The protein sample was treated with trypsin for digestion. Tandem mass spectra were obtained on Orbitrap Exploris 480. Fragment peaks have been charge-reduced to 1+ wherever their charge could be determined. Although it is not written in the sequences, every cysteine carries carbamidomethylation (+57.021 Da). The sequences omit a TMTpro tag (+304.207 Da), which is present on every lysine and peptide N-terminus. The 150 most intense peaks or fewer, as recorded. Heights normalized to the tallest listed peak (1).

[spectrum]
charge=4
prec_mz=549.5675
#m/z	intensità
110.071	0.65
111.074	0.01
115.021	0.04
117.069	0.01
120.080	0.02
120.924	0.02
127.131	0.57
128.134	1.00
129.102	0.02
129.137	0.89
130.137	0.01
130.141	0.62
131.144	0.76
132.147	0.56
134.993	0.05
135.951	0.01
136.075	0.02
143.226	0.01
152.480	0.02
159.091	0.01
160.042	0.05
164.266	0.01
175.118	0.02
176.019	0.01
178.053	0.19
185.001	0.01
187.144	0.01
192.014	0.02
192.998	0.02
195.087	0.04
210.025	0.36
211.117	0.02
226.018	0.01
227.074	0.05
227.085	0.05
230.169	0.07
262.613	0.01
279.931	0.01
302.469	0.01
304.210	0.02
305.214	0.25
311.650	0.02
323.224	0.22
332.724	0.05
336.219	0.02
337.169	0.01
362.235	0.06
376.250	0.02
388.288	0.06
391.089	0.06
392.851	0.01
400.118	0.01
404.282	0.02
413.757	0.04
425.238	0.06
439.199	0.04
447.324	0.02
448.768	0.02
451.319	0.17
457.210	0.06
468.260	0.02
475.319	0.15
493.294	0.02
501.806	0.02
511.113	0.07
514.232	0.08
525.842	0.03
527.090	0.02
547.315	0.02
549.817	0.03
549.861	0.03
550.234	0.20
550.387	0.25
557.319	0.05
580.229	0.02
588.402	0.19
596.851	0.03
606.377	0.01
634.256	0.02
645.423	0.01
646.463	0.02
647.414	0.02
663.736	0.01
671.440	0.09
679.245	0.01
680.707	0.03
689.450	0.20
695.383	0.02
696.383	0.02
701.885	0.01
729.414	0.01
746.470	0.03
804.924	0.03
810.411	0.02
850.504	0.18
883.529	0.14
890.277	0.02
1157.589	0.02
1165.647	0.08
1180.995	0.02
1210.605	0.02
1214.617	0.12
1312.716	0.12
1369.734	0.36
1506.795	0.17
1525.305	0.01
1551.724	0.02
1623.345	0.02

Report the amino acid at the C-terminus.
Lysine [K].

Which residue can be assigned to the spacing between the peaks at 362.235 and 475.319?
The observed gap, 113.084, agrees with the residue mass of leucine or isoleucine (L/I), 113.084.

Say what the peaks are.
128.13 reporter, 129.14 reporter, 131.14 reporter, 110.07 imm. H, 130.14 reporter, 127.13 reporter, 132.15 reporter, 1369.73 y10, 305.21 cleaved tag, 689.45 b4, 588.40 b3, 850.50 y5, 451.32 y1, 1506.80 y11, 475.32 b2, 883.53 b6, 1312.72 y9, 671.44 b4-H2O, 1165.65 y8, 362.24 b1, 557.32 b8-H2O²⁺, 332.72 y3²⁺, 195.09 int(HG), 413.76 b5²⁺, 120.08 imm. F, 447.32 a2, 304.21 y2²⁺, 647.41 y3-NH3, 111.07 imm. H isotope, 701.89 b11²⁺, 130.14 reporter

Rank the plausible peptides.
1) GLLTHGFTVDGEGRK | 99%

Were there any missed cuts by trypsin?
Cleavage was missed after R14, for a total of 1.